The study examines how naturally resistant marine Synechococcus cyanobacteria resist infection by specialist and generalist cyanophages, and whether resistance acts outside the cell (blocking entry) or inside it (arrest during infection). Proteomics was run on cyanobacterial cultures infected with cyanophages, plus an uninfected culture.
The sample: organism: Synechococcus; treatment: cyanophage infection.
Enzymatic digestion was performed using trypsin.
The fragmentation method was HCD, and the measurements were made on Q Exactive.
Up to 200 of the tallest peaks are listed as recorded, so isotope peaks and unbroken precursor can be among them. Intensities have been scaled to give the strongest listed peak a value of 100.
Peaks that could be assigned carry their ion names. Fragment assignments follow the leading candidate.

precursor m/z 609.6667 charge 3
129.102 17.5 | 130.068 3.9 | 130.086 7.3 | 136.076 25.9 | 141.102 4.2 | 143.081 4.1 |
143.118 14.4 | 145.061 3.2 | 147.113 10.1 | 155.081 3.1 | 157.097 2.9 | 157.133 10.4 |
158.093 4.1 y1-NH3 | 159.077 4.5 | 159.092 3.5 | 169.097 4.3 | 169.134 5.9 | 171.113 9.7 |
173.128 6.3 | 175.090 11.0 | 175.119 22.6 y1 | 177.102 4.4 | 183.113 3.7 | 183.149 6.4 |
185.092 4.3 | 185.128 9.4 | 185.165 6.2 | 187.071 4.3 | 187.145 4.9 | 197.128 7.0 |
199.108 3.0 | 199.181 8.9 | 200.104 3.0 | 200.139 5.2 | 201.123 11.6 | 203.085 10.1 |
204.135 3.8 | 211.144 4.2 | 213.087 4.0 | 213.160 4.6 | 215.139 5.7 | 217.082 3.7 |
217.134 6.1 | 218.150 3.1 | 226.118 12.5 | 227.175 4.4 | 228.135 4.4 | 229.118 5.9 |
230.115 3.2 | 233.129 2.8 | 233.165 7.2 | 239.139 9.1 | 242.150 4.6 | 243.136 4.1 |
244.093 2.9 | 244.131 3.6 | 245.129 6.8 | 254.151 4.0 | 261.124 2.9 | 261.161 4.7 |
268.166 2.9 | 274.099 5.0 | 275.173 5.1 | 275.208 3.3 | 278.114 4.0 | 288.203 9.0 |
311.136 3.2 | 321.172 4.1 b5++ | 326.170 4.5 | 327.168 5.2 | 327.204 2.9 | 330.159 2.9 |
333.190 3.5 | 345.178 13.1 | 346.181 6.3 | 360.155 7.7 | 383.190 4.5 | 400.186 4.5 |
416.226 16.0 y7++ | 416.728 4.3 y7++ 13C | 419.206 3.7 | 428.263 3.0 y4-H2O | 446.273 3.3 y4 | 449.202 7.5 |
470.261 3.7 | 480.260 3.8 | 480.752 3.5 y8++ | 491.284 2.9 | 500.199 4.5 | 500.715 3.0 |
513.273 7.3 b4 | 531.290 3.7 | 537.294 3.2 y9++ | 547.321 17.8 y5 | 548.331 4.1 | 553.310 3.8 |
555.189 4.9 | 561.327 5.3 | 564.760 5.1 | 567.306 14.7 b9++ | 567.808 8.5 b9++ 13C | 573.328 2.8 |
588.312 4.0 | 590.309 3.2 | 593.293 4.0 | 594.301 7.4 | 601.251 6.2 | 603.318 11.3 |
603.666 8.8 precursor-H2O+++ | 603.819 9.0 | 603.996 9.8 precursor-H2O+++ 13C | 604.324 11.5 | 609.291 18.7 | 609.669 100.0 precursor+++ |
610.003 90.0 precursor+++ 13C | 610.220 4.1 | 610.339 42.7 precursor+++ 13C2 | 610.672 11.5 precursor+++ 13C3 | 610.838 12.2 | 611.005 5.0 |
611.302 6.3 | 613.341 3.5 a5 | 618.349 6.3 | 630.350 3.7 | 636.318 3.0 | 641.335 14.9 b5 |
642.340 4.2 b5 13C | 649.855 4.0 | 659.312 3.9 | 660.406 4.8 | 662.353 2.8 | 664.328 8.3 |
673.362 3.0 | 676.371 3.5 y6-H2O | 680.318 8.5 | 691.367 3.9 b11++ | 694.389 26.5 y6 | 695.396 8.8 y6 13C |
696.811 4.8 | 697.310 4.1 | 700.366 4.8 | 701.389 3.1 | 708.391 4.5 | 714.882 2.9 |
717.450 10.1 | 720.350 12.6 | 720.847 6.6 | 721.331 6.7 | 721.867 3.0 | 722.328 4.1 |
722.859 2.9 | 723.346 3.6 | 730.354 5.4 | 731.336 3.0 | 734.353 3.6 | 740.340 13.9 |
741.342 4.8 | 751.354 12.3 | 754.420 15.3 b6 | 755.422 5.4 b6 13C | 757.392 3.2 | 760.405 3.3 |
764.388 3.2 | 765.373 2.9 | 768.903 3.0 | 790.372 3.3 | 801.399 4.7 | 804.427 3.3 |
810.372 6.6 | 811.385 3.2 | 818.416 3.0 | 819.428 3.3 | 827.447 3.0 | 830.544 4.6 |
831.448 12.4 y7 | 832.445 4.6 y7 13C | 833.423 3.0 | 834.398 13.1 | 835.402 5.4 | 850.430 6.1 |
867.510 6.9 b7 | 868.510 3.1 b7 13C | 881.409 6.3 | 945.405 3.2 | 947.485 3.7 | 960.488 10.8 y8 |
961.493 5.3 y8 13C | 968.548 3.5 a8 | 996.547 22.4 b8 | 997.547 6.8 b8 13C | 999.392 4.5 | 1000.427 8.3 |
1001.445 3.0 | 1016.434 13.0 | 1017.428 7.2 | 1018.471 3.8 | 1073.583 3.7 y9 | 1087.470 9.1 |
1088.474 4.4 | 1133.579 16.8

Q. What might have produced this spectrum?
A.
1. RDQLQLLEHFTTAVR, high, 99%

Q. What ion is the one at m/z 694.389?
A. That's y6 at m/z 694.389, in other words the last 6 residues (FTTAVR), charge 1+.

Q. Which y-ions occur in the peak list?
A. y1, y4, y5, y6, y7, y8 and y9.

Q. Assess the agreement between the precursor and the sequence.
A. The theoretical m/z is 609.6672, which gives an error of -0.9 ppm.

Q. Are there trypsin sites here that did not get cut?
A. 1 skipped, after R1.